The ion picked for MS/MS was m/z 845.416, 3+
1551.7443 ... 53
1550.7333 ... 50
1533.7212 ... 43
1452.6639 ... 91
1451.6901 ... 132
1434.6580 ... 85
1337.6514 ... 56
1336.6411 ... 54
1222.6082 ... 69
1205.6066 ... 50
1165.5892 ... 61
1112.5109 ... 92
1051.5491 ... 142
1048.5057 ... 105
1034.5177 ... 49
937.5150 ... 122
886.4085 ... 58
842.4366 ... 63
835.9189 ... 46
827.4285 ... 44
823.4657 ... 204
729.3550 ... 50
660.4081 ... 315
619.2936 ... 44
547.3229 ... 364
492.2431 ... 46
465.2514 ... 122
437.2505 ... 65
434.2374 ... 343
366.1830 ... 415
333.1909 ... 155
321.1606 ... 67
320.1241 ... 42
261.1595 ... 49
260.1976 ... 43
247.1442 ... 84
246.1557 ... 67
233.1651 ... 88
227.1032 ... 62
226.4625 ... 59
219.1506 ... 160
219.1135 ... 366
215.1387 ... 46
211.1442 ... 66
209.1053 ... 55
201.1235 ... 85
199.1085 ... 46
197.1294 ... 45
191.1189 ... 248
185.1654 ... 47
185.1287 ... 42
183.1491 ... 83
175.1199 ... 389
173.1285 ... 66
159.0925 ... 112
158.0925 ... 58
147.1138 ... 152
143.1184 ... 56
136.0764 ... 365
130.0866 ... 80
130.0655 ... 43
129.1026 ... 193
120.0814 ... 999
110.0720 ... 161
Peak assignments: 175.1199 -> y1 +R; 246.1557 -> y2 +A; 333.1909 -> y3 +S; 434.2374 -> y4 +T; 547.3229 -> y5 +L; 660.4081 -> y6 +L; 823.4657 -> y7 +Y; 937.5150 -> y8 +N; 1051.5491 -> y9 +N; 1165.5892 -> y10 +N; 1222.6082 -> y11 +G; 1336.6411 -> y12 +N; 1451.6901 -> y13 +D; 1550.7333 -> y14 +V; 219.1135 -> b2 +AF; 366.1830 -> b3 +F; 465.2514 -> b4 +V; 158.0925 -> y1-NH3; 209.1053 -> y4-NH3++; 1034.5177 -> y9-NH3; 1205.6066 -> y11-NH3; 1434.6580 -> y13-NH3; 1533.7212 -> y14-NH3; 191.1189 -> a2; 173.1285 -> internal SL-CO; 197.1294 -> internal LT-H2O; 201.1235 -> internal SL; 215.1387 -> internal LT; 219.1506 -> internal FV-CO; 247.1442 -> internal FV; 320.1241 -> internal FGD; 120.0814 -> immonium F; 136.0764 -> immonium Y; 1337.6514 -> y12 isotope; 1551.7443 -> y14 isotope
Leading candidate: AFFVFGDSLVDNGNNNYLLTSAR, 75%; else AFFVFGDSLVDNGNNNYLITSAR, 20%
The I/L forms fit the peaks equally well.
Measured neutral mass: 2533.226 Da

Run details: Digestion enzyme: trypsin. MS2 fragmentation method: HCD.